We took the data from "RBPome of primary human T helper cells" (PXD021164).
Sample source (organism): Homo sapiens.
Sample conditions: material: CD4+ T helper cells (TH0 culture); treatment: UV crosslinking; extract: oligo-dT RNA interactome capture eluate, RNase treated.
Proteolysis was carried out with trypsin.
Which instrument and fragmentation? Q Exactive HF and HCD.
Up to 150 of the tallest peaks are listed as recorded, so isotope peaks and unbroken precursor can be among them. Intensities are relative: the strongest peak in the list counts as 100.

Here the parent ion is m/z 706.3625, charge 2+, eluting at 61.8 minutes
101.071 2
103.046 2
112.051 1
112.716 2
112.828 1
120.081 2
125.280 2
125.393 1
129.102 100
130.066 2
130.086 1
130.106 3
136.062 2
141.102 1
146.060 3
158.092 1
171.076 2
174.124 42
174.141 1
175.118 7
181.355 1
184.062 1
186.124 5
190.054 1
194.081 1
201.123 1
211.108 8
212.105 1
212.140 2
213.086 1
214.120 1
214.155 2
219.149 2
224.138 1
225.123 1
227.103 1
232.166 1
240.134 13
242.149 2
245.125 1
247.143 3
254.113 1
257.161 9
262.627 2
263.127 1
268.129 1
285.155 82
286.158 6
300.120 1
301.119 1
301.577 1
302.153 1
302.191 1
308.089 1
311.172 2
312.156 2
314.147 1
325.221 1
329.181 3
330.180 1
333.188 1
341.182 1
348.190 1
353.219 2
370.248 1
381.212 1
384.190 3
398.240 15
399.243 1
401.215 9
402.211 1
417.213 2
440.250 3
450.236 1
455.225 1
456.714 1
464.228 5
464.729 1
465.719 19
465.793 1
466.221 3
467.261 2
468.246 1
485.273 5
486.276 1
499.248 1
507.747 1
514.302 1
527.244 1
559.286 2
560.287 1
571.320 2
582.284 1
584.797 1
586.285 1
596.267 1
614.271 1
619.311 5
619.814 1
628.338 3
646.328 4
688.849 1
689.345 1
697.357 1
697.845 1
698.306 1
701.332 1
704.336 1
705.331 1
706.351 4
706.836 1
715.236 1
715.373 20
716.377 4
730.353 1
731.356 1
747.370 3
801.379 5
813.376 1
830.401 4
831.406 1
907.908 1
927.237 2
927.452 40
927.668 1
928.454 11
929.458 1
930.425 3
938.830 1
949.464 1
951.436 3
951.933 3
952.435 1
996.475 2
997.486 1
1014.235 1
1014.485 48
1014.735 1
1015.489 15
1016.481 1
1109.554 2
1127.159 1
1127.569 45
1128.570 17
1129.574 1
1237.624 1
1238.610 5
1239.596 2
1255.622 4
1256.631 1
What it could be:
- [Carbamidomethyl]-VQISPDSGGLPER: likely, 70%
Precursor neutral mass: 1410.710 Da
Fragment ions:
101.07 Q immonium
129.10 a(1)
130.11 a(1) 13C
158.09 y(1)-NH3
175.12 y(1)
201.12 internal-IS
213.09 internal-PD
214.16 internal-QI-CO
227.10 internal-PE
242.15 internal-QI
257.16 a(2)
268.13 b(2)-NH3
285.16 b(2)
286.16 b(2) 13C
300.12 internal-SPD
311.17 internal-QIS-H2O
329.18 internal-QIS
370.25 a(3)
381.21 b(3)-NH3
384.19 y(3)-NH3
398.24 b(3)
399.24 b(3) 13C
401.22 y(3)
455.23 y(9)-H2O++
464.23 y(9)++
464.73 y(9)++ 13C
467.26 b(4)-H2O
468.25 b(4)-NH3
485.27 b(4)
486.28 b(4) 13C
507.75 y(10)++
514.30 y(4)
527.24 internal-PDSGGL
571.32 y(5)
619.31 y(12)-H2O++
619.81 y(12)-H2O++ 13C
628.34 y(6)
697.36 b(6)
697.85 precursor-NH3++
715.37 y(7)
716.38 y(7) 13C
813.38 y(8)-NH3
830.40 y(8)
831.41 y(8) 13C
927.45 y(9)
928.45 y(9) 13C
929.46 y(9) 13C2
996.48 y(10)-H2O
997.49 y(10)-H2O 13C
1014.49 y(10)
1015.49 y(10) 13C
1109.55 y(11)-H2O
1127.57 y(11)
1128.57 y(11) 13C
1129.57 y(11) 13C2
1238.61 y(12)-NH3
1255.62 y(12)
1256.63 y(12) 13C